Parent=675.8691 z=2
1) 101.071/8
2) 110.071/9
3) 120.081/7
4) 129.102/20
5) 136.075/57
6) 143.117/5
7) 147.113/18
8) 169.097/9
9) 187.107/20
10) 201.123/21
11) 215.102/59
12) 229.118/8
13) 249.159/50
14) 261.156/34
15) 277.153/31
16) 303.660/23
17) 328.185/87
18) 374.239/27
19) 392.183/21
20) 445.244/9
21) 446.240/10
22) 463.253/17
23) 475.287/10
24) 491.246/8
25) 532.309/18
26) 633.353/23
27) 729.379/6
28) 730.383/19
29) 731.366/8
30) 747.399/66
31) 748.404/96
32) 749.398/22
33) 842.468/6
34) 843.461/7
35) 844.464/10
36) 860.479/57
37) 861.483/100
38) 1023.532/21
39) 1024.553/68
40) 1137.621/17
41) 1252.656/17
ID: VDLYINTGTLGGK [0.99]
Theoretical neutral mass: 1349.7191 Da; Precursor mass error: +3.4 ppm; Neutral mass: 1349.724 Da
Annotation: 328.185 (b3); 747.399 (y8); 215.102 (b2); 860.479 (y9); 136.075 (Imm-Y); 249.159 (int LY-CO); 261.156 (y3); 277.153 (int LY); 374.239 (y4); 633.353 (y7); 392.183 (int DLY); 1023.532 (y10); 201.123 (int DL-CO); 129.102 (y1-H2O); 187.107 (a2); 532.309 (y6); 147.113 (y1); 463.253 (a4); 475.287 (y5); 229.118 (int DL); 491.246 (b4); 843.461 (y9-NH3); 729.379 (y8-H2O); 842.468 (y9-H2O)

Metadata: The sample is from Burkholderia sp. H5.7(2011). Experimental condition: strain: SRS-46; genome: SAMN08567954; material: cells; treatment: untreated (no uranium); dose: 0 µM uranium; time: 1 day; medium: 4 M medium with 0.04% yeast extract. Peptides were generated by digestion with trypsin. Spectra from Q Exactive.